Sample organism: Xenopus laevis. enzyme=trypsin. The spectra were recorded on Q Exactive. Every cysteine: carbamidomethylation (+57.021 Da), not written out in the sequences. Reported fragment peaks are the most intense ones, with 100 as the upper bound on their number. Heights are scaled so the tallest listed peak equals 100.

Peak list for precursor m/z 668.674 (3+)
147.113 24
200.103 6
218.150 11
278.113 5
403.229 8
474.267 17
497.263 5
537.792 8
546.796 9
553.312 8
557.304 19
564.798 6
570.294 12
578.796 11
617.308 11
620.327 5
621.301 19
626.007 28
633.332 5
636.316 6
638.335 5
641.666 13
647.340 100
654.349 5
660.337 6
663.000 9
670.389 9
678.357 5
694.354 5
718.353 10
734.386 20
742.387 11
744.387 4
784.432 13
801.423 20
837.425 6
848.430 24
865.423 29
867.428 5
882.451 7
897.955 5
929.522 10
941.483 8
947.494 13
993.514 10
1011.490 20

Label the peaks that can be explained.
647.340: precursor-64^3; 865.423: b7; 848.430: y9; 147.113: y1; 801.423: b7-64; 734.386: y8; 1011.490: y10; 557.304: y7-64; 621.301: y7; 474.267: y6; 784.432: y9-64; 947.494: y10-64; 570.294: y11^2; 578.796: b9^2; 218.150: y2; 617.308: b5; 993.514: b8; 718.353: b6; 929.522: b8-64; 670.389: y8-64; 663.000: precursor-17^3; 553.312: b5-64; 403.229: y5; 837.425: a7; 200.103: internal-GAA; 278.113: internal-YN; 694.354: y13^2; 497.263: b8^2

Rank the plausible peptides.
VM[Oxidation]RVDTFKYNLM[Oxidation]AGGAAK
Match confidence: confident, 99%

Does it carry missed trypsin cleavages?
2 left uncut: after R3 and K8.

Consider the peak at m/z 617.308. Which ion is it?
m/z 617.308 is assigned as b5, that is, the first 5 residues (VMRVD), charge 1+.

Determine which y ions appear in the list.
y1, y2, y5, y6, y7, y8, y9, y10, y11 and y13.